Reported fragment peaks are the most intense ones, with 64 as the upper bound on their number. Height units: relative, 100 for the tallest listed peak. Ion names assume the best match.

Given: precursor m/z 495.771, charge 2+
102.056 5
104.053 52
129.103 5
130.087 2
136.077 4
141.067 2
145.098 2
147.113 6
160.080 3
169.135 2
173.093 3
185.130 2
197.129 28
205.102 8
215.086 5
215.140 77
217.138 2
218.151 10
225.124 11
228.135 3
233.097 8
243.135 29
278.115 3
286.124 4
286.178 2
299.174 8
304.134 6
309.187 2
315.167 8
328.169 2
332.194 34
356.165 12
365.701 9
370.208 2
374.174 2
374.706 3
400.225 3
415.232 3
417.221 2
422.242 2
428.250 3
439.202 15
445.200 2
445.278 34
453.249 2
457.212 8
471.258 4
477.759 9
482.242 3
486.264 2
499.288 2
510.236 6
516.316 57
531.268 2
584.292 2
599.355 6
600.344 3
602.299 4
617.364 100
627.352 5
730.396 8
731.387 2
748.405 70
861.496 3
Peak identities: 147.113 is y1 +K, 218.151 is y2 +A, 332.194 is y3 +N, 445.278 is y4 +I, 516.316 is y5 +A, 617.364 is y6 +T, 309.187 is y6 2+, 748.405 is y7 +M, 374.706 is y7 2+, 861.496 is y8 +L, 243.135 is b2 +EL, 374.174 is b3 +M, 129.103 is y1-H2O, 130.087 is y1-NH3, 315.167 is y3-NH3, 428.250 is y4-NH3, 499.288 is y5-NH3, 599.355 is y6-H2O, 600.344 is y6-NH3, 730.396 is y7-H2O, 365.701 is y7-H2O 2+, 422.242 is y8-H2O 2+, 225.124 is b2-H2O, 356.165 is b3-H2O, 457.212 is b4-H2O, 102.056 is a1, 215.140 is a2, 145.098 is internal-TA-CO, 173.093 is internal-TA, 185.130 is internal-AI, 205.102 is internal-MT-CO, 215.086 is internal-MT-H2O, 228.135 is internal-IN, 233.097 is internal-MT, 286.124 is internal-MTA-H2O, 286.178 is internal-TAI, 299.174 is internal-AIN, 304.134 is internal-MTA, 370.208 is internal-AINA, 417.221 is internal-LMTA, 104.053 is imm M
Peptide call: ELMTAINAK
P(correct): 0.99
Other candidates: n/a
Modified residues: none | Formula: C42H75N11O14S | Calculated monoisotopic mass: 989.5216 Da | Matched intensity: 85% | Bonds covered: 8 of 8

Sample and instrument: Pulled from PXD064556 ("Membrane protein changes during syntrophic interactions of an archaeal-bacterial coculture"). Organisms in this study: Nitratidesulfovibrio vulgaris str. Hildenborough and Methanococcus maripaludis S2. Experimental condition: material: whole cells; medium: CCMA medium, anaerobic, 37 °C; time: stationary phase. Enzyme used for proteolysis: trypsin. MS instrument: Orbitrap Exploris 480 | fragmentation: HCD.